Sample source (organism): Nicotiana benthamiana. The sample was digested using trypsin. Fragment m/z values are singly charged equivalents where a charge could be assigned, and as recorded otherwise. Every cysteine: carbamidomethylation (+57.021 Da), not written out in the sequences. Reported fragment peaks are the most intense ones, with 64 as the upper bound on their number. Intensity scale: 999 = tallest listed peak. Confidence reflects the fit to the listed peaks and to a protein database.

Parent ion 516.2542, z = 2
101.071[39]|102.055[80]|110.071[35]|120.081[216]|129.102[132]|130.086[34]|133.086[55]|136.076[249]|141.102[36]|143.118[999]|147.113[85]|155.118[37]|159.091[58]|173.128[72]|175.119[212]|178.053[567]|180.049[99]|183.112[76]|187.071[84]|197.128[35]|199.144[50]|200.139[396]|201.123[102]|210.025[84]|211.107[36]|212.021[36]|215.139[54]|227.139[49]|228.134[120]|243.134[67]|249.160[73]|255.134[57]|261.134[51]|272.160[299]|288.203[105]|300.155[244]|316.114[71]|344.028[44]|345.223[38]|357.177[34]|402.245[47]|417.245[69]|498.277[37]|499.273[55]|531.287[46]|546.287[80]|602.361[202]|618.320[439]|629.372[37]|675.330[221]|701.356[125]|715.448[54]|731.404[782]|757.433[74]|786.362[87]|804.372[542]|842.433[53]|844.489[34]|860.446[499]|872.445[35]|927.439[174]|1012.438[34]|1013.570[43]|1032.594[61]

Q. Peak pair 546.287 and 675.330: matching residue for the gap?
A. Subtraction gives 129.043, which matches the residue mass of glutamate (E) (129.043).

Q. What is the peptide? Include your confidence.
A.
1. NLEEELER, 99%

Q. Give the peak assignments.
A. 175.119: y1 | 417.245: y3 | 546.287: y4 | 675.330: y5 | 804.372: y6 | 228.134: b2 | 357.177: b3 | 786.362: y6-H2O | 211.107: b2-NH3 | 200.139: a2 | 102.055: imm. E

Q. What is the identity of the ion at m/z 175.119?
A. The peak at m/z 175.119 is assigned to y1, which represents the last residue (R), charge 1+.

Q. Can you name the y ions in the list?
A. y1, y3, y4, y5 and y6.

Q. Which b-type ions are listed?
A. b2 and b3.